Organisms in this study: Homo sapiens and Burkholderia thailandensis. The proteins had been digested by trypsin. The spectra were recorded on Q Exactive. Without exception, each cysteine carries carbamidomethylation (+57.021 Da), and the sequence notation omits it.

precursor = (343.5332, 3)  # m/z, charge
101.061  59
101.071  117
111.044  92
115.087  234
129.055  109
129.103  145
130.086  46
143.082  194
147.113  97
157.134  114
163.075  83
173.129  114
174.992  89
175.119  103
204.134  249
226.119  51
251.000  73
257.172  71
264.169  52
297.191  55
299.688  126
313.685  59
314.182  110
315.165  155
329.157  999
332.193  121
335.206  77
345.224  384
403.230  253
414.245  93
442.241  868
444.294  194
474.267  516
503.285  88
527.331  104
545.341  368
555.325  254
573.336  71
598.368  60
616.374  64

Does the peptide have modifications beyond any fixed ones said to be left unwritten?
No, nothing to report.

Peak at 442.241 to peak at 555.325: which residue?
Gap of 113.084 observed, consistent with residue mass 113.084 for leucine or isoleucine (L/I).

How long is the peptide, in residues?
10 amino acid residues.

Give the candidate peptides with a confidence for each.
RGDLLAAQGK, very high

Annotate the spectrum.
y1 (147.11) | y2 (204.13) | y3 (332.19) | y4 (403.23) | y5 (474.27) | b3 (329.16) | b4 (442.24) | b5 (555.33) | b6^2+ (313.69) | y1-H2O (129.10) | y1-NH3 (130.09) | y3-H2O (314.18) | y3-NH3 (315.17) | a4 (414.25) | a5 (527.33) | internal-AA-CO (115.09) | internal-AA (143.08) | imm. Q (101.07)

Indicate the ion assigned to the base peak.
Ion b3 is the peak at m/z 329.157: the first 3 residues (RGD), charge 1+.

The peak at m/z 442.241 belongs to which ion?
m/z 442.241 is assigned as b4, that is, the first 4 residues (RGDL), charge 1+.

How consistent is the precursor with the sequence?
Theory gives m/z 343.5331; the error is then +0.3 ppm.